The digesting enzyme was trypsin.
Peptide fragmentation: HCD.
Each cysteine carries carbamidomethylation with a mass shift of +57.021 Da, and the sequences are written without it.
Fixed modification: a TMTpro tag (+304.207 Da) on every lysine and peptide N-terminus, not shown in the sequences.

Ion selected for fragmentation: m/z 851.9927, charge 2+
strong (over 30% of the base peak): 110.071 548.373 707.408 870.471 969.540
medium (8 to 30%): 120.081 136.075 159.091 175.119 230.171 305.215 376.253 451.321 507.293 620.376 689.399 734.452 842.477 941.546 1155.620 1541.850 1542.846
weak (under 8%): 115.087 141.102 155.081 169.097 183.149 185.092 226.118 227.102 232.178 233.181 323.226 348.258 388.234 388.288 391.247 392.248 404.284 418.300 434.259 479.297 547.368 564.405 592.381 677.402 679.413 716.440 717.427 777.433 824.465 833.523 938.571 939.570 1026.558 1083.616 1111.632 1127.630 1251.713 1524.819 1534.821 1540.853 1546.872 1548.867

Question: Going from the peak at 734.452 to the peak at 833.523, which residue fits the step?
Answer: Observed 99.071, residue mass 99.068, matched to valine (V).

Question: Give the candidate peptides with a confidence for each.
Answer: AMLSYVWPK 99%

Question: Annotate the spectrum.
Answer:
mz,ion
451.321,y1
548.373,y2
734.452,y3
833.523,y4
1083.616,y6
376.253,b1
507.293,b2
620.376,b3
707.408,b4
870.471,b5
969.540,b6
1155.620,b7
716.440,y3-H2O
717.427,y3-NH3
689.399,b4-H2O
348.258,a1
479.297,a2
592.381,a3
679.413,a4
842.477,a5
941.546,a6
1127.630,a7
136.075,imm Y
159.091,imm W
305.215,tag ion

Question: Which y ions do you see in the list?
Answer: y1, y2, y3, y4 and y6.

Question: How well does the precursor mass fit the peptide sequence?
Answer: Compared with the calculated m/z (851.9959), the error amounts to -3.8 ppm.

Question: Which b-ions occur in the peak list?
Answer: b1, b2, b3, b4, b5, b6 and b7.

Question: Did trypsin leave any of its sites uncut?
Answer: Count: 0.